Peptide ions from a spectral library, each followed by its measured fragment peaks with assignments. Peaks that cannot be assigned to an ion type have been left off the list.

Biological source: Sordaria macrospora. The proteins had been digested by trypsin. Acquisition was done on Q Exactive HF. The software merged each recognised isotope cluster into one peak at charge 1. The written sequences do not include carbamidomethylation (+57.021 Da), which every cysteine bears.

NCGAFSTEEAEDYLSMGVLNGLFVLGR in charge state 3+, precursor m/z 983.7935
219.081 5 int. SM
228.134 5 int. LN
232.141 79 y2+
245.078 7 int. ED
275.082 25 b2+
276.103 8 int. SMG
285.156 6 int. LNG
316.114 8 int. AED
332.104 21 b3+
345.225 49 y3+
403.140 25 b4+
444.293 34 y4+
550.208 19 b5+
591.362 43 y5+
637.242 5 b6+
704.442 4 y6+
761.467 62 y7+
875.511 95 y8+
971.566 6 y9-NH3+
988.593 100 y9+
996.369 5 b9+
1087.655 8 y10+
1127.663 5 y11-NH3+
1144.681 81 y11+
1362.746 35 y13+
1474.547 6 b13+
Estimated probability: 99%